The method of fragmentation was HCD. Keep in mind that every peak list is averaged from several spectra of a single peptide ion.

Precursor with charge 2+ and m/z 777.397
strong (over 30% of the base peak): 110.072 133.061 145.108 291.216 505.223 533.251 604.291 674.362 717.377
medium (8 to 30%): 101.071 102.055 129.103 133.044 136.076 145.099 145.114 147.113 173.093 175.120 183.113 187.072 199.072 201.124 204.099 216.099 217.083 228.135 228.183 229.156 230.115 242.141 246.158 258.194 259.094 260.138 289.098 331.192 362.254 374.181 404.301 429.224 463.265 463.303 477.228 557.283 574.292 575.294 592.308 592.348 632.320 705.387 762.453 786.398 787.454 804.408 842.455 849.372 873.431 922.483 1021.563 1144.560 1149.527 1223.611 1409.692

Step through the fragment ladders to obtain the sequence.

The precursor has m/z 777.397 and charge 2+, which gives a neutral mass of 1552.779 Da.

y series (read from the C-terminus; start 19.018, water plus a proton):
y1 291.216: +272.198 = K(+144.10)
y2 362.254: +71.038 = A
y3 463.303: +101.049 = T
y4 592.348: +129.045 = E
y6 762.453: +170.105 = possibly A + V, or G + L/I
y ion 922.483: +160.030 = possibly C + G
y ion 1223.611: +301.128 = a gap that this step does not resolve
MH+ - last y ion: 330.18 = W with the terminal +144.10

b-ion series, N-terminus onward, starting at 1.007 (a proton):
b1 331.192: +330.185 = W with the terminal +144.10
b3 533.251: +202.059 = possibly A + M, or C + V, or D + S
b4 632.320: +99.069 = V
b6 849.372: +217.052 = possibly C + N

Joining the ladders at b 849.372 and y 762.453: 57.03 = G
Joining the ladders at b 849.372 and y 592.348: 113.07 = L/I

Together the steps give (+144.10)-W[gap 202.059]V[gap 160.030]GLETAK(+144.10), with each open stretch written as its mass. L stands for leucine or isoleucine, which have the same mass.

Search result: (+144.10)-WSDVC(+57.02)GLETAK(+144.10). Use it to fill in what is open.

Gap 202.059 -> SD (202.059)
Gap 160.030 -> C(+57.02) (160.031)
Total: 1552.780 Da calculated, 1552.779 Da from the precursor.

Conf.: 99%
Peak labels: immonium E (102.06), immonium C(cam) (133.04), intact tag (145.11), y1 (291.22), b1 (331.19), y2 (362.25), y3 (463.30), b3 (533.25), y4 (592.35), b4 (632.32), y6 (762.45), b6 (849.37), y7 (922.48), y10 (1223.61)